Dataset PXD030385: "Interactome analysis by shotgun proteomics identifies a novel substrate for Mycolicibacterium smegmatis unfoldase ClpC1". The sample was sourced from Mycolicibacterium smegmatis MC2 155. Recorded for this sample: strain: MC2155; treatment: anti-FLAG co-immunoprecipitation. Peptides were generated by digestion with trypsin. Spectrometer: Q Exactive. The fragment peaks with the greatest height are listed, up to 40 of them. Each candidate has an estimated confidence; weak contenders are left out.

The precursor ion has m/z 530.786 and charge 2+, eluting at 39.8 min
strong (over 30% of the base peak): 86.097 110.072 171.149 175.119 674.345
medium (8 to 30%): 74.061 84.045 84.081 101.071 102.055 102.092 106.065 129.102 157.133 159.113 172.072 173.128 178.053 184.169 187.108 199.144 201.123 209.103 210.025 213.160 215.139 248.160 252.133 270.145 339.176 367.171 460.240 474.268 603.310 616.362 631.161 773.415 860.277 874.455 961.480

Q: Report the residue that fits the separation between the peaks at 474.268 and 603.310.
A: The distance between the peaks is 129.042, which fits the residue mass of glutamate (E), 129.043.

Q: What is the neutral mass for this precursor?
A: 1059.557 Da, obtained as 2 × (m/z − 1.00728).

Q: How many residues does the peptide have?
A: 10 residues.

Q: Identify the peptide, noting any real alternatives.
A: VSTVAEVAER
Confidence: secure, 99%

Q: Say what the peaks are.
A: 74.061 = imm. T, 84.045 = imm. E-H2O, 102.055 = imm. E, 159.113 = a2, 175.119 = y1, 187.108 = b2, 270.145 = b3-H2O, 474.268 = y4, 603.310 = y5, 674.345 = y6, 773.415 = y7, 874.455 = y8

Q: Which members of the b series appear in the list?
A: b2.

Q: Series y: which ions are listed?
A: y1, y4, y5, y6, y7 and y8.

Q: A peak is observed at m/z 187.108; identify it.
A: At m/z 187.108: b2, corresponding to the first 2 residues (VS), charge 1+.

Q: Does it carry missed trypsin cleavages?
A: No missed cleavages.